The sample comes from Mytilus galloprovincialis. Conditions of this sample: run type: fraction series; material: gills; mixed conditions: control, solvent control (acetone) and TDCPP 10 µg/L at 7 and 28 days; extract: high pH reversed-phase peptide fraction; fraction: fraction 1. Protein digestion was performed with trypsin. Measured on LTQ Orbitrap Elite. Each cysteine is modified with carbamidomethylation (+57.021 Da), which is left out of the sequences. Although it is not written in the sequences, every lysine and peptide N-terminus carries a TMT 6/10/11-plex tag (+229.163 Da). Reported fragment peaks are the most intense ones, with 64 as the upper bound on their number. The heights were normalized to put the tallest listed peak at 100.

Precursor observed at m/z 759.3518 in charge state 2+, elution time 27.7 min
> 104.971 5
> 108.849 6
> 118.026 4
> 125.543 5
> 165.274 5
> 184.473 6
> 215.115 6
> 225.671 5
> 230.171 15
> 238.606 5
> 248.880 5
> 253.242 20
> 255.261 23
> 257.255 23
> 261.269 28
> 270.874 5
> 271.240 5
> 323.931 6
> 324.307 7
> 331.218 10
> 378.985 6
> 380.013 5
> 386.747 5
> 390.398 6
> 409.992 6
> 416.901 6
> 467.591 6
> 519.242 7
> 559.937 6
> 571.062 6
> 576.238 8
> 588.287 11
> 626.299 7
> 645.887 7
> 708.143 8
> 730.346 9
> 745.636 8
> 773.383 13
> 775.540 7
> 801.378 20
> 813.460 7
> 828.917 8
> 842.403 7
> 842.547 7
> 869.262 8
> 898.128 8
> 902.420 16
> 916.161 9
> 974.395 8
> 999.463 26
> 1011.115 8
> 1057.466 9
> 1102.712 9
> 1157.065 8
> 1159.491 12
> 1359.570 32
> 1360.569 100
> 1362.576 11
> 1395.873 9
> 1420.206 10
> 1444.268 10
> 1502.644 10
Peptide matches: {"ECPNAEQGGGGGR": 0.99}
Elemental formula: C56[13C]4H97N20[15N]O23S
Theoretical neutral mass: 1516.6891 Da
Error: -0.1 ppm
Matched intensity: 21%
Residues the ladder does not order: Q7-R13
Annotated peaks:
> 104.971 5 unassigned
> 108.849 6 unassigned
> 118.026 4 unassigned
> 125.543 5 unassigned
> 165.274 5 unassigned
> 184.473 6 unassigned
> 215.115 6 y2-NH3
> 225.671 5 unassigned
> 230.171 15 whole tag
> 238.606 5 unassigned
> 248.880 5 unassigned
> 253.242 20 unassigned
> 255.261 23 unassigned
> 257.255 23 unassigned
> 261.269 28 unassigned
> 270.874 5 unassigned
> 271.240 5 unassigned
> 323.931 6 unassigned
> 324.307 7 unassigned
> 331.218 10 a1
> 378.985 6 unassigned
> 380.013 5 unassigned
> 386.747 5 unassigned
> 390.398 6 unassigned
> 409.992 6 unassigned
> 416.901 6 unassigned
> 467.591 6 unassigned
> 519.242 7 b2
> 559.937 6 unassigned
> 571.062 6 unassigned
> 576.238 8 unassigned
> 588.287 11 y7
> 626.299 7 unassigned
> 645.887 7 unassigned
> 708.143 8 unassigned
> 730.346 9 b4
> 745.636 8 unassigned
> 773.383 13 a5
> 775.540 7 unassigned
> 801.378 20 b5
> 813.460 7 unassigned
> 828.917 8 unassigned
> 842.403 7 unassigned
> 842.547 7 unassigned
> 869.262 8 unassigned
> 898.128 8 unassigned
> 902.420 16 y10
> 916.161 9 unassigned
> 974.395 8 unassigned
> 999.463 26 y11
> 1011.115 8 unassigned
> 1057.466 9 unassigned
> 1102.712 9 unassigned
> 1157.065 8 unassigned
> 1159.491 12 y12
> 1359.570 32 unassigned
> 1360.569 100 unassigned
> 1362.576 11 unassigned
> 1395.873 9 unassigned
> 1420.206 10 unassigned
> 1444.268 10 unassigned
> 1502.644 10 unassigned